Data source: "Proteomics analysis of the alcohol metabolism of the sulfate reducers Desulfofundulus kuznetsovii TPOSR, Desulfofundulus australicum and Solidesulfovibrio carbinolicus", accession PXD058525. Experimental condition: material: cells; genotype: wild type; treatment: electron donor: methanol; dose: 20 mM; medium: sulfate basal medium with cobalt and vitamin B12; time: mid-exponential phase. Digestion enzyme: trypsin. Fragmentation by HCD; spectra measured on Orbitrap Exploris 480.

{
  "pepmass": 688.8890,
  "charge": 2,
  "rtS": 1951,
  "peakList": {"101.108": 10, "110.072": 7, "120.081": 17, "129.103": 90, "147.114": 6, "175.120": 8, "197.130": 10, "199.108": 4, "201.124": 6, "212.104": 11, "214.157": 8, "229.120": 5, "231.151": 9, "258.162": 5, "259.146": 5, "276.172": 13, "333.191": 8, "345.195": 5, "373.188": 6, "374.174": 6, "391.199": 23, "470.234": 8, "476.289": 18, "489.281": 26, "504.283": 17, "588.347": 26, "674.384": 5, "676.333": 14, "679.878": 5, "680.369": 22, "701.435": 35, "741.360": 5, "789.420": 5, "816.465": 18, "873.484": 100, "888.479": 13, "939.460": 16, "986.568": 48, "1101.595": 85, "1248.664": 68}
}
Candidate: KFDIGDIVGVTGR [very high]
Mods: none
Error: +12.7 ppm
Explained intensity: 77%
Backbone bonds with an ion: 10 of 12
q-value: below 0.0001
Protein match: Lysine--tRNA ligase (lysS, A0A4P6HML2)
Protein positions: 136-148
Observed mass: 1375.763 Da
Matched peaks: y1 (175.120), y3 (333.191), y5 (489.281), y6 (588.347), y7 (701.435), y8 (816.465), y9 (873.484), y10 (986.568), y11 (1101.595), y12 (1248.664), b2 (276.172), b3 (391.199), b4 (504.283), b6 (676.333), b7 (789.420), b8 (888.479), b2-H2O (258.162), b2-NH3 (259.146), b3-H2O (373.188), b3-NH3 (374.174), a1 (101.108), a4 (476.289), precursor-H2O^2 (679.878), precursor-NH3^2 (680.369), int(VT) (201.124), int(DI) (229.120), imm(F) (120.081)